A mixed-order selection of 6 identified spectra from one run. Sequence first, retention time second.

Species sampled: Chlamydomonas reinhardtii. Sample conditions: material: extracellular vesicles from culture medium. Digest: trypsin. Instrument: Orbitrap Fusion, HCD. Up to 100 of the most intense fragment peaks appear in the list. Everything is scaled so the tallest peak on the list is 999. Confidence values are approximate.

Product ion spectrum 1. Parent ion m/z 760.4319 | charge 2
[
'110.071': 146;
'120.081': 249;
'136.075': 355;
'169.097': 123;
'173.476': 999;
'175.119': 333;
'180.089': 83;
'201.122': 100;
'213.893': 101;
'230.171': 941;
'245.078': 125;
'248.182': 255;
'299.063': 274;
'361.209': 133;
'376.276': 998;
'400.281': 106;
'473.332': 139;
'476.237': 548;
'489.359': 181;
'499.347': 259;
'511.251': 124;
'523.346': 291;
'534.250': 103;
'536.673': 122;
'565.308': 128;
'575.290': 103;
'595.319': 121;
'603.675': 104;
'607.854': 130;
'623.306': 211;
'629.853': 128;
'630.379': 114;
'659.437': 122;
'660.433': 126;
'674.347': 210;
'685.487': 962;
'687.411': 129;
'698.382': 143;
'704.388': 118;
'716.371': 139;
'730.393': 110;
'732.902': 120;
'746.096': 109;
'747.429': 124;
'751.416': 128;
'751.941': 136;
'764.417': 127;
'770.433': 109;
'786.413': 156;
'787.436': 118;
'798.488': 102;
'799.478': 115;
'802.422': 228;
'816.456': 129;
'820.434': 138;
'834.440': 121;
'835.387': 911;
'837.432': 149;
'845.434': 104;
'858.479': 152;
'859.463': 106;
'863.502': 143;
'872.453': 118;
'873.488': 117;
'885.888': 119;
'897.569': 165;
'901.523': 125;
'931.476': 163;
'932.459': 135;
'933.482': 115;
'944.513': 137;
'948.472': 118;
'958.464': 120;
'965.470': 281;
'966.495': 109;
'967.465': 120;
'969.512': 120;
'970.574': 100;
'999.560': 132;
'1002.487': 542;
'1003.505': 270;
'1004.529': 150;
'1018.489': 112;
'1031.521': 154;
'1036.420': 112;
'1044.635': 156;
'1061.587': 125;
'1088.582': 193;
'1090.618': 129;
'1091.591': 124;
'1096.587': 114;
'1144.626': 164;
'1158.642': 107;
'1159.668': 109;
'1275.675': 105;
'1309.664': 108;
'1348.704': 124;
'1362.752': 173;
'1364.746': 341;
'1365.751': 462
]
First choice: [TMT6plex]-MDFPDPVIK[TMT6plex]
ID confidence: almost certain, 98%
Competing matches: none
Peak labels:
376.28: y1
489.36: y2
685.49: y4
897.57: y6
1044.64: y7
1159.67: y8
361.21: b1
476.24: b2
623.31: b3
835.39: b5
1031.52: b7
595.32: a3
751.42: prec-H2O 2+
120.08: F immonium
230.17: cleaved tag
tR = 30.0 min

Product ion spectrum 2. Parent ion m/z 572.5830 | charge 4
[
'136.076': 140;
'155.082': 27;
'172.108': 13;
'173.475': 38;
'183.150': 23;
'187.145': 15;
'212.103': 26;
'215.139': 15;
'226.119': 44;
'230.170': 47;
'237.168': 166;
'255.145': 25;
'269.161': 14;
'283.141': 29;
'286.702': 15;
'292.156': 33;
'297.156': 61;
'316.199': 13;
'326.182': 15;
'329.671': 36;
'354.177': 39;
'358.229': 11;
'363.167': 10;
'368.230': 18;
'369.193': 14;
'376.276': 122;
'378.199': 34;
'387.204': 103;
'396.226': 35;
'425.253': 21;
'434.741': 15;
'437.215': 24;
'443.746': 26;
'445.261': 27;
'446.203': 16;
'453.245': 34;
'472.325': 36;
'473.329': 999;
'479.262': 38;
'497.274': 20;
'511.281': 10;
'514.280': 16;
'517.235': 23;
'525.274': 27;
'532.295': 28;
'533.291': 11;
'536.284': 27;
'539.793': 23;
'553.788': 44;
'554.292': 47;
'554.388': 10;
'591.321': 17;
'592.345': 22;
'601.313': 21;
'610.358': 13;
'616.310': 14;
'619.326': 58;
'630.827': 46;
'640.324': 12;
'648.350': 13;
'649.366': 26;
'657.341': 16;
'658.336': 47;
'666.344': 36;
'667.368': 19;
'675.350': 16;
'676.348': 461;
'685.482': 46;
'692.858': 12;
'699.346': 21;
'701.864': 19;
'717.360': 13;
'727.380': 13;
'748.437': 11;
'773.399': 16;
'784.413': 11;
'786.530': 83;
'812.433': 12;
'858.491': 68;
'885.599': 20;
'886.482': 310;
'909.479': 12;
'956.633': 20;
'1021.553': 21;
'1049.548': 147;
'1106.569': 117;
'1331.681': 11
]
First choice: [TMT6plex]-AGSSSGPLYGPGAAVTIVPK[TMT6plex]
ID confidence: almost certain, 99%
Competing matches: none
Peak labels:
376.28: y1
473.33: y2
237.17: y2 2+
286.70: y3 2+
685.48: y4
786.53: y5
885.60: y6
956.63: y7
358.23: b2
445.26: b3
532.30: b4
619.33: b5
676.35: b6
773.40: b7
886.48: b8
1049.55: b9
1106.57: b10
1331.68: b13
554.39: y3-H2O
514.28: b4-H2O
601.31: b5-H2O
658.34: b6-H2O
648.35: a6
858.49: a8
1021.55: a9
155.08: int GP
187.15: int TI-CO
212.10: int GPG
215.14: int TI
226.12: int PGA
283.14: int GPGA
297.16: int PGAA
396.23: int PGAAV
497.27: int PGAAVT
136.08: Y immonium
230.17: cleaved tag
tR = 28.2 min

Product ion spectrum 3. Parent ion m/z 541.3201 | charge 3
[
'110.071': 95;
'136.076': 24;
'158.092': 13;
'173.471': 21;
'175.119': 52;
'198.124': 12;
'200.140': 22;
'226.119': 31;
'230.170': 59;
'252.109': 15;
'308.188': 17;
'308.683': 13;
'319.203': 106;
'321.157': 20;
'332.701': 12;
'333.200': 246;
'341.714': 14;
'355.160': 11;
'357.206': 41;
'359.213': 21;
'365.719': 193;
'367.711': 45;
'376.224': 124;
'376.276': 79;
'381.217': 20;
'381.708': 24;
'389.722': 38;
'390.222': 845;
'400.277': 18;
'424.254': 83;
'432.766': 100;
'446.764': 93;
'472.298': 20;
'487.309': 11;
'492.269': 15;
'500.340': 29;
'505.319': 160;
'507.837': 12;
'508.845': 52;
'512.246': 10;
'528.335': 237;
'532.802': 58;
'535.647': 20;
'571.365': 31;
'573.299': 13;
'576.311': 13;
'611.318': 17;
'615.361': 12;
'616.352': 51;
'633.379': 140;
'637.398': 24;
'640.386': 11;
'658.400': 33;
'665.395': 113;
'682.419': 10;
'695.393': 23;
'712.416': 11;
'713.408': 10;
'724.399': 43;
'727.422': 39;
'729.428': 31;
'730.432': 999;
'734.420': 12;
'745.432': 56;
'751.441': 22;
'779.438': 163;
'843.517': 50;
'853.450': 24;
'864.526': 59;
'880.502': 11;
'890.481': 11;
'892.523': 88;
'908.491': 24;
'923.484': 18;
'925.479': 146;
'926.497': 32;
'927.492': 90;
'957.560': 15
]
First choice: [TMT6plex]-LGQHNIPQEK[TMT6plex]
ID confidence: almost certain, 99%
Competing matches: none
Peak labels:
376.28: y1
505.32: y2
633.38: y3
730.43: y4
365.72: y4 2+
843.52: y5
957.56: y6
400.28: b2
528.34: b3
665.40: b4
333.20: b4 2+
779.44: b5
390.22: b5 2+
892.52: b6
446.76: b6 2+
487.31: y2-H2O
616.35: y3-NH3
308.19: y3-H2O 2+
308.68: y3-NH3 2+
712.42: y4-H2O
713.41: y4-NH3
357.21: y4-NH3 2+
381.22: b5-H2O 2+
381.71: b5-NH3 2+
500.34: a3
637.40: a4
751.44: a5
864.53: a6
535.65: prec-NH3 3+
198.12: int PQ-CO
226.12: int PQ
252.11: int HN
355.16: int PQE
110.07: H immonium
230.17: cleaved tag
tR = 12.7 min

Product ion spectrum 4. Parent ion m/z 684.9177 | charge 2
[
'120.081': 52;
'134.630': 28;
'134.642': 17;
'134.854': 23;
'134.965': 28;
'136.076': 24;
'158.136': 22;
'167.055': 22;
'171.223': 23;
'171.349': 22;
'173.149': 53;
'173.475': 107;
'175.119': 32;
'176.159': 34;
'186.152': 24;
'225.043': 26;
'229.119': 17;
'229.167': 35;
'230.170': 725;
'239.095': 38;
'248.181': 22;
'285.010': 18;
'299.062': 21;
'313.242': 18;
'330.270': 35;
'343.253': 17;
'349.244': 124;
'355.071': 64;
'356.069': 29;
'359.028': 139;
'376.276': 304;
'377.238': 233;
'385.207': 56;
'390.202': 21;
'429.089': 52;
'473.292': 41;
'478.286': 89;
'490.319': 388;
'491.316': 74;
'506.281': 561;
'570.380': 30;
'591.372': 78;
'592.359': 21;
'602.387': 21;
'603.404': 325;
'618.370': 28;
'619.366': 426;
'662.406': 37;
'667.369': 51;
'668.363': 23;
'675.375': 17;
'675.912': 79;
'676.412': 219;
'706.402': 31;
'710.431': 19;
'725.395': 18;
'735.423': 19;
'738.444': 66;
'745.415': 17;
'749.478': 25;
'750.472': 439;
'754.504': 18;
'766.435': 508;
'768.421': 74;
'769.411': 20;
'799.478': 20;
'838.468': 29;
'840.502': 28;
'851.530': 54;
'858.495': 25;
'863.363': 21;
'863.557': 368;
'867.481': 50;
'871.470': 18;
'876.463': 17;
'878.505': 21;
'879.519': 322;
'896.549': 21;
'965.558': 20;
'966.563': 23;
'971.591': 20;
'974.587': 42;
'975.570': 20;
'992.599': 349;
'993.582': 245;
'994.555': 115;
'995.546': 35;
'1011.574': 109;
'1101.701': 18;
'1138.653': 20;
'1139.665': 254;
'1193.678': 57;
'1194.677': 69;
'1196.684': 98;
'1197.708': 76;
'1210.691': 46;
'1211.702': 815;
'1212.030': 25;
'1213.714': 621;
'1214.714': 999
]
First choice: [TMT6plex]-FELFINK[TMT6plex]
ID confidence: almost certain, 99%
Competing matches: none
Peak labels:
376.28: y1
490.32: y2
603.40: y3
750.47: y4
863.56: y5
992.60: y6
377.24: b1
506.28: b2
619.37: b3
766.44: b4
879.52: b5
473.29: y2-NH3
974.59: y6-H2O
975.57: y6-NH3
349.24: a1
478.29: a2
591.37: a3
738.44: a4
851.53: a5
675.91: prec-H2O 2+
676.41: prec-NH3 2+
390.20: int ELF
120.08: F immonium
230.17: cleaved tag
tR = 32.9 min

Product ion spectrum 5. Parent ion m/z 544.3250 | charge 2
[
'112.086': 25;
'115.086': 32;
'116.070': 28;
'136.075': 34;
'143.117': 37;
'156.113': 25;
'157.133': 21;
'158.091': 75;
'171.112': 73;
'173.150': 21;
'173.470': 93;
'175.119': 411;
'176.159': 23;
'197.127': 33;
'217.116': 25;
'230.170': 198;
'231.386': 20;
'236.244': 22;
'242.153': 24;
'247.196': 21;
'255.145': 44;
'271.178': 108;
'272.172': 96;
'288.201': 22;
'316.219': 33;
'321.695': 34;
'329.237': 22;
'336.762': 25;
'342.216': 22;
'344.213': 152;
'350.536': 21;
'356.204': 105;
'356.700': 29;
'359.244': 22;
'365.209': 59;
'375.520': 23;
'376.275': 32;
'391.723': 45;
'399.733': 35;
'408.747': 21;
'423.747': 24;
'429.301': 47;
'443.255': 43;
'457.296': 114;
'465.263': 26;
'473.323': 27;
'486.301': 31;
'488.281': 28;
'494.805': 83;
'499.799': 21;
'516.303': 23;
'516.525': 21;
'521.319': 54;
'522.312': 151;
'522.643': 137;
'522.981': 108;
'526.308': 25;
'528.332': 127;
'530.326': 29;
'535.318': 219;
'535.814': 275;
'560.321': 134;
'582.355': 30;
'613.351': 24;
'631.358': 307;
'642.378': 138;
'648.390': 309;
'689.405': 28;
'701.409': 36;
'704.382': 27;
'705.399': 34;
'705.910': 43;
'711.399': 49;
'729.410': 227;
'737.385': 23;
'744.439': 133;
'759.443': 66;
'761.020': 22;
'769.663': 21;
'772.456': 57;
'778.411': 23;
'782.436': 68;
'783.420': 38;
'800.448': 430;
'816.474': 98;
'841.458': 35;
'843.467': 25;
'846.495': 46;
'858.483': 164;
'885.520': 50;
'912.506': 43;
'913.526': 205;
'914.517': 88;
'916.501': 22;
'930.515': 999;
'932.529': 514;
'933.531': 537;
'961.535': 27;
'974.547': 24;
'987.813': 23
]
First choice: [TMT6plex]-NLANSALR
ID confidence: almost certain, 99%
Competing matches: none
Peak labels:
175.12: y1
288.20: y2
359.24: y3
560.32: y5
631.36: y6
744.44: y7
344.21: b1
457.30: b2
528.33: b3
642.38: b4
729.41: b5
800.45: b6
913.53: b7
158.09: y1-NH3
271.18: y2-NH3
342.22: y3-NH3
613.35: y6-H2O
711.40: b5-H2O
782.44: b6-H2O
783.42: b6-NH3
316.22: a1
429.30: a2
772.46: a6
535.32: prec-H2O 2+
535.81: prec-NH3 2+
112.09: R-NH3 immonium
230.17: cleaved tag
tR = 12.4 min

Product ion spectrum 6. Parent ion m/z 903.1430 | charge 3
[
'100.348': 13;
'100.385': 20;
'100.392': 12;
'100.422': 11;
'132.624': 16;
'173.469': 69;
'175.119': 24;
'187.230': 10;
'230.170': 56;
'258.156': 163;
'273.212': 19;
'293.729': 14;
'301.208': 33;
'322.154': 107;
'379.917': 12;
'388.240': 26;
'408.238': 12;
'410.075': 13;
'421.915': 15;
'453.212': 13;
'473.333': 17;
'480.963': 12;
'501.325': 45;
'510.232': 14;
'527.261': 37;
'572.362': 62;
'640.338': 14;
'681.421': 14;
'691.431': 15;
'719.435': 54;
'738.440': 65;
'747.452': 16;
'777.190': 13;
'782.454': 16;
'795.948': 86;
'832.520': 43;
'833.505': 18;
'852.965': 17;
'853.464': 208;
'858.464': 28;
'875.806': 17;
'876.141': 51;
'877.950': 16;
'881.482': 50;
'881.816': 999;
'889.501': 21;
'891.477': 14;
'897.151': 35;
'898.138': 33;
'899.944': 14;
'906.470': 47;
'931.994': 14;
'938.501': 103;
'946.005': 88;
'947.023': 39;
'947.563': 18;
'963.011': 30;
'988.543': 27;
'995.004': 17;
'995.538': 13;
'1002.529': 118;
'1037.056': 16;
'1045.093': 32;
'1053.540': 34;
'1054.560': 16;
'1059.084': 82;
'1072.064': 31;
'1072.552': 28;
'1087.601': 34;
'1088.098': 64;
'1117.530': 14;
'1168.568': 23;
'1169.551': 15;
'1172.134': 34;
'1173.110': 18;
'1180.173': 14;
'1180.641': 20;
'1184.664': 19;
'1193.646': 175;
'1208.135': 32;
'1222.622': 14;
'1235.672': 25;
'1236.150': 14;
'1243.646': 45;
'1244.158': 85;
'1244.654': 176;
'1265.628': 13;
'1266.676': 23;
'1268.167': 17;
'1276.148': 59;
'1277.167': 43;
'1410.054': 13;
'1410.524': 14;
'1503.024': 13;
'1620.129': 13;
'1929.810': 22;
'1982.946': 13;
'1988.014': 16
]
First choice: [TMT6plex]-ASLAFLGGGK[TMT6plex]DDDGQLLGPDM[Oxidation]R
ID confidence: almost certain, 99%
Competing matches: none
Peak labels:
175.12: y1
322.15: y2
1117.53: y10
995.00: y17 2+
301.21: b1
388.24: b2
501.33: b3
572.36: b4
719.44: b5
832.52: b6
738.44: b11 2+
795.95: b12 2+
853.46: b13 2+
946.01: b15 2+
1059.08: b17 2+
1087.60: b18 2+
1193.65: b20 2+
258.16: y2-CH4SO
527.26: y5-CH4SO
881.48: y8-CH4SO
1053.54: y10-CH4SO
1168.57: y11-CH4SO
273.21: a1
473.33: a3
691.43: a5
881.82: prec-CH4SO 3+
897.15: prec-H2O 3+
230.17: cleaved tag
1088.10: b18 2+ isotope
tR = 29.2 min